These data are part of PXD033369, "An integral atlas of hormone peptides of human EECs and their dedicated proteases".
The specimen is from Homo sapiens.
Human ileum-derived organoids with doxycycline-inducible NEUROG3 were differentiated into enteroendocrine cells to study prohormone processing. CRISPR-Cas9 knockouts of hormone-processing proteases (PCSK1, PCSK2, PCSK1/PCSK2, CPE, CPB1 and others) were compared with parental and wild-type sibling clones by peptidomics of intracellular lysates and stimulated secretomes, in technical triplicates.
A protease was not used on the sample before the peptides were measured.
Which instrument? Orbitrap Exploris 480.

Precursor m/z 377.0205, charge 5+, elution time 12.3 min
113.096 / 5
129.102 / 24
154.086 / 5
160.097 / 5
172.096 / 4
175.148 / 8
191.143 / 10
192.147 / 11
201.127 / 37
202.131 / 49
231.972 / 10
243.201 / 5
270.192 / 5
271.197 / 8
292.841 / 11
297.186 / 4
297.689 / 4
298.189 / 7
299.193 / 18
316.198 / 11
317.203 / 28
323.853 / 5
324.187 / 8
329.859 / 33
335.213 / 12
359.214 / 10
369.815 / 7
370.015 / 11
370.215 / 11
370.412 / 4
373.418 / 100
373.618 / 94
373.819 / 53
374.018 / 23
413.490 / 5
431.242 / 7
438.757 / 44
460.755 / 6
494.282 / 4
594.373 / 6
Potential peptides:
1) ETKKKFKDPNAPKRPP (tentative)
Precursor neutral mass: 1880.066 Da
Annotated peaks:
113.096 / 5 n/a
129.102 / 24 n/a
154.086 / 5 n/a
160.097 / 5 n/a
172.096 / 4 n/a
175.148 / 8 n/a
191.143 / 10 n/a
192.147 / 11 n/a
201.127 / 37 n/a
202.131 / 49 n/a
231.972 / 10 n/a
243.201 / 5 n/a
270.192 / 5 n/a
271.197 / 8 n/a
292.841 / 11 y8 3+
297.186 / 4 n/a
297.689 / 4 y5 2+
298.189 / 7 n/a
299.193 / 18 b5-H2O 2+
316.198 / 11 n/a
317.203 / 28 n/a
323.853 / 5 n/a
324.187 / 8 n/a
329.859 / 33 n/a
335.213 / 12 n/a
359.214 / 10 n/a
369.815 / 7 n/a
370.015 / 11 n/a
370.215 / 11 n/a
370.412 / 4 n/a
373.418 / 100 parent-H2O 5+
373.618 / 94 parent-NH3 5+
373.819 / 53 parent-NH3 5+ iso1
374.018 / 23 parent-NH3 5+ iso2
413.490 / 5 n/a
431.242 / 7 n/a
438.757 / 44 y8 2+
460.755 / 6 n/a
494.282 / 4 b8-H2O 2+
594.373 / 6 y5